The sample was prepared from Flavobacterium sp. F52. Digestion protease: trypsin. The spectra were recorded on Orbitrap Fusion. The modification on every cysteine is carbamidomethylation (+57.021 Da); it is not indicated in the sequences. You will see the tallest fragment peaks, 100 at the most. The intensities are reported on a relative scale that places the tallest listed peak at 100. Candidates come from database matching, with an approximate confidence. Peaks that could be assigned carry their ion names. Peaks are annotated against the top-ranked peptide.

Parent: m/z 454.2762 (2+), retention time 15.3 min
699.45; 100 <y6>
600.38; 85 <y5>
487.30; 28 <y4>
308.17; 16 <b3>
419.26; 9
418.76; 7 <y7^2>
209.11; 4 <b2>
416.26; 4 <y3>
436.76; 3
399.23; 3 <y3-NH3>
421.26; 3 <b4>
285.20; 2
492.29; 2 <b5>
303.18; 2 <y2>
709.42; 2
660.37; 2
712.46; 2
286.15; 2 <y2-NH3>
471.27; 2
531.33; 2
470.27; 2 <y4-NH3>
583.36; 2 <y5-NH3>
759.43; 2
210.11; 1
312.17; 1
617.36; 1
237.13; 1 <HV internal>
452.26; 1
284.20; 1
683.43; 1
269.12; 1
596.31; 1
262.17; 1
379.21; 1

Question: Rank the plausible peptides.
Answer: AHVIALQR
Assignment confidence: 99%
Next best: none

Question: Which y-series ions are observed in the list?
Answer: y2, y3, y4, y5, y6 and y7.

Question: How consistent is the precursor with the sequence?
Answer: -2.3 ppm, based on a calculated m/z of 454.2772.

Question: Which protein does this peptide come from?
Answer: UDP-glucose 4-epimerase (NU08_1483, A0A444W222, Flavobacterium anhuiense), residues 242 to 249 (other genes whose proteins hold it: 1).

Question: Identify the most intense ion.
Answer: The peak at m/z 699.45 comes from y6, that is, the last 6 residues (VIALQR), charge 1+.